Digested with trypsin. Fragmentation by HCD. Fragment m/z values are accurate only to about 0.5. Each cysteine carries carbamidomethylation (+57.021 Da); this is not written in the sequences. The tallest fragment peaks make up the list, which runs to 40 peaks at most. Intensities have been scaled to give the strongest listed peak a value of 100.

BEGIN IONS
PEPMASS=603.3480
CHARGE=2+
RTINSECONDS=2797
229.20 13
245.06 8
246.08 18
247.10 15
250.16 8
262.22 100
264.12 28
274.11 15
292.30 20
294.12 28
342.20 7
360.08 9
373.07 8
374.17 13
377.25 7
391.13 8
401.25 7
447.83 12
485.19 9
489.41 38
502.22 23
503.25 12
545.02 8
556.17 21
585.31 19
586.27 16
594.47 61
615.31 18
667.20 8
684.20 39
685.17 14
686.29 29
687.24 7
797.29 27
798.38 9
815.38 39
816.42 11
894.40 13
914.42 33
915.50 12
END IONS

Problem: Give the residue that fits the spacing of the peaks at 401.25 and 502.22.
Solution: Between the peaks lies a gap of 100.97, matching threonine (T), for which the residue mass is 101.05.

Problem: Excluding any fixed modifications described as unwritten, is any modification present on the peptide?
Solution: No, none.

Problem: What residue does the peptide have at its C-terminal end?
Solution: R = arginine.

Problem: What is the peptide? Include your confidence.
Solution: QYVEALTILR
Posterior probability: 99%
Alternatives: none in contention

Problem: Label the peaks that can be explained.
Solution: a2 = 264.12, b2-H2O = 274.11, b3-H2O = 373.07, b3-NH3 = 374.17, b3 = 391.13, y3 = 401.25, y4-NH3 = 485.19, y4 = 502.22, prec-H2O++ = 594.47, y5 = 615.31, y6 or b6-H2O = 686.29, y7 = 815.38, y7 isotope = 816.42, y8 = 914.42, y8 isotope = 915.50

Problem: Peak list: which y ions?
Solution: y3, y4, y5, y7 and y8.

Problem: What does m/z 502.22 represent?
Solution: The signal at m/z 502.22 is annotated y4: the last 4 residues (TILR), charge 1+.

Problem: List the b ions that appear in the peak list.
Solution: b3.